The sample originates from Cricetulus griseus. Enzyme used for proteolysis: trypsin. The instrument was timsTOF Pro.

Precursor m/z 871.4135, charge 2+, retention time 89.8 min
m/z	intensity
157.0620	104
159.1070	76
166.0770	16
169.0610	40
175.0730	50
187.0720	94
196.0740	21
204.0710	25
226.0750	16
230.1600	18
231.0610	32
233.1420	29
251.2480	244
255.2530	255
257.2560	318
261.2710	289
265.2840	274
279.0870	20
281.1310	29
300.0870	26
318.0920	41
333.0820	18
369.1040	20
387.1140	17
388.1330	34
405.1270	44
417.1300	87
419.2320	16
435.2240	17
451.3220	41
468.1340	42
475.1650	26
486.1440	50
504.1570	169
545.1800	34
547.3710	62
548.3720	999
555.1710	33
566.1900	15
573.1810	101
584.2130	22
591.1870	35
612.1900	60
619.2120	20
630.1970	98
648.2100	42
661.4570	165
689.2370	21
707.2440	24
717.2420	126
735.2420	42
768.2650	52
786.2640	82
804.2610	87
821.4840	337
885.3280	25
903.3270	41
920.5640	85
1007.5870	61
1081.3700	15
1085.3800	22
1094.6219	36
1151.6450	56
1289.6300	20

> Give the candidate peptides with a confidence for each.
[Acetyl]-GSDDSSGSSVC[Carbamidomethyl]LPK[TMTpro]
Chance of being right: 99%

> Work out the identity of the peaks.
157.0620 (internal SS-H2O); 169.0610 (b2-H2O); 175.0730 (internal SS); 187.0720 (b2); 231.0610 (internal DD); 318.0920 (internal SDD); 405.1270 (internal SDDS); 417.1300 (b4); 451.3220 (y1); 486.1440 (b5-H2O); 504.1570 (b5); 548.3720 (y2); 573.1810 (b6-H2O); 591.1870 (b6); 630.1970 (b7-H2O); 648.2100 (b7); 661.4570 (y3); 707.2440 (a8); 717.2420 (b8-H2O); 735.2420 (b8); 804.2610 (b9-H2O); 821.4840 (y4); 903.3270 (b10-H2O); 920.5640 (y5); 1007.5870 (y6); 1081.3700 (b11); 1094.6219 (y7); 1151.6450 (y8)

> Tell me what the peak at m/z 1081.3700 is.
The ion observed at m/z 1081.3700 is b11. It represents the first 11 residues (GSDDSSGSSVC), charge 1+.

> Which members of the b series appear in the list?
b2, b4, b5, b6, b7, b8 and b11.

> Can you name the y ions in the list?
y1, y2, y3, y4, y5, y6, y7 and y8.

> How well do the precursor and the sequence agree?
Since the calculated m/z is 871.4153, the error works out to -2.1 ppm.